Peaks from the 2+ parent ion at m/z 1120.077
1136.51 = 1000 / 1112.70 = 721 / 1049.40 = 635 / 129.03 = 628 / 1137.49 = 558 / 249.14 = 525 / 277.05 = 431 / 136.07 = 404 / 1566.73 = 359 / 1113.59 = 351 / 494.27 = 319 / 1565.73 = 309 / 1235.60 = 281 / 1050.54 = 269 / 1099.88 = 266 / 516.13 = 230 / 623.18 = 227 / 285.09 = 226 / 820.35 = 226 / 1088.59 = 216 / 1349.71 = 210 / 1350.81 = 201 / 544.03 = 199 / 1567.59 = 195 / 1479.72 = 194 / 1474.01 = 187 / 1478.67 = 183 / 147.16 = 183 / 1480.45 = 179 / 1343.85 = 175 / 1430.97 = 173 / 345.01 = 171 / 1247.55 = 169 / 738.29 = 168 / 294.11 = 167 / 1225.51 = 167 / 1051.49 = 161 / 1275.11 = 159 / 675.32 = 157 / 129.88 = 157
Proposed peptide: LYIGNLSENVSPTDLESLFK
Reliability: almost certain, 99%
Mods: none; Molecular formula: C101H159N23O34; Calculated mass: 2238.1420 Da; Order not shown by the fragments: L1-Y2, I3-L6, P12-L15, S17-L18
Peak identities: {"y(10)": 1136.51, "y(9)": 1049.40, "y(1)-H2O": 129.03, "y(10) isotope": 1137.49, "a(2)": 249.14, "b(2)": 277.05, "immonium Y": 136.07, "y(14) isotope": 1566.73, "y(4)": 494.27, "y(14)": 1565.73, "y(11)": 1235.60, "y(9) isotope": 1050.54, "y(5)": 623.18, "y(12)": 1349.71, "y(12) isotope": 1350.81, "y(13) isotope": 1479.72, "y(13)": 1478.67, "y(1)": 147.16, "y(2)": 294.11, "y(12)++": 675.32}

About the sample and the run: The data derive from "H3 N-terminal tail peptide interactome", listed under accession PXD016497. The biological source of the sample is Xenopus laevis. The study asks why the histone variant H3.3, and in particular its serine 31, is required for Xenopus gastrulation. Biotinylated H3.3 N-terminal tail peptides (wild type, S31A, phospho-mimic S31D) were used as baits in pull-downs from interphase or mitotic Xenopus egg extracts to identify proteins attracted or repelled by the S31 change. Recorded for this sample: material: egg extract; extract: biotinylated H3.3 N-terminal tail peptide pull-down, streptavidin beads. Digested with trypsin. Tandem mass spectra were obtained on Orbitrap Fusion by means of HCD fragmentation. Expect fragment mass errors of up to 0.5 m/z.